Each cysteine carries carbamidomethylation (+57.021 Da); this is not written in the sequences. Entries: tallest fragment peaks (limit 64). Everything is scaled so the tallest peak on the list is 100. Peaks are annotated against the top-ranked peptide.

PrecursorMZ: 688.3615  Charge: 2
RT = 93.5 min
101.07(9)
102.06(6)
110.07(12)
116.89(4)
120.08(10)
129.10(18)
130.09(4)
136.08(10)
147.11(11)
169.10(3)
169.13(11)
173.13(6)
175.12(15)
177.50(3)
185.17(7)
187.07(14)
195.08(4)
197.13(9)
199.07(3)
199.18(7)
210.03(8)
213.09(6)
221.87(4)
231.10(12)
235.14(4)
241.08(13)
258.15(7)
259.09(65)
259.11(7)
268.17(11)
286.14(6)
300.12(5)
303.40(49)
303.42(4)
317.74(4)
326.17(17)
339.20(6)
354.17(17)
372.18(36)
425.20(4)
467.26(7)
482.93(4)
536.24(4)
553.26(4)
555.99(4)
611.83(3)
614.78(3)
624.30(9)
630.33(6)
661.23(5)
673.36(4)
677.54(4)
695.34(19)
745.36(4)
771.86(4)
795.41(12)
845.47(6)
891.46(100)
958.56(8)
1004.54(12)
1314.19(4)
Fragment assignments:
y1: 147.11
y3: 425.20
y4: 553.26
y5: 624.30
y6: 695.34
y8: 891.46
y9: 1004.54
b2: 259.09
b3: 372.18
y1-H2O: 129.10
y1-NH3: 130.09
y4-NH3: 536.24
b2-H2O: 241.08
b3-H2O: 354.17
a1: 102.06
a2: 231.10
internal-PV-CO: 169.13
internal-PV: 197.13
internal-PVA: 268.17
internal-PVAA: 339.20
internal-PVAAQ: 467.26
internal-PVAAQY: 630.33
imm Q: 101.07
imm Y: 136.08
Top hit: EEIIPVAAQYDK
Estimated probability: 0.99
Molecular formula: C62H98N14O21; Matched intensity: 59%; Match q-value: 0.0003; Organism: Drosophila melanogaster

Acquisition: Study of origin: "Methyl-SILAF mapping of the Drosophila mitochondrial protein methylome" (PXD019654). The sample originates from Drosophila melanogaster. Peptides were produced with trypsin as the protease. The spectra were recorded with HCD fragmentation.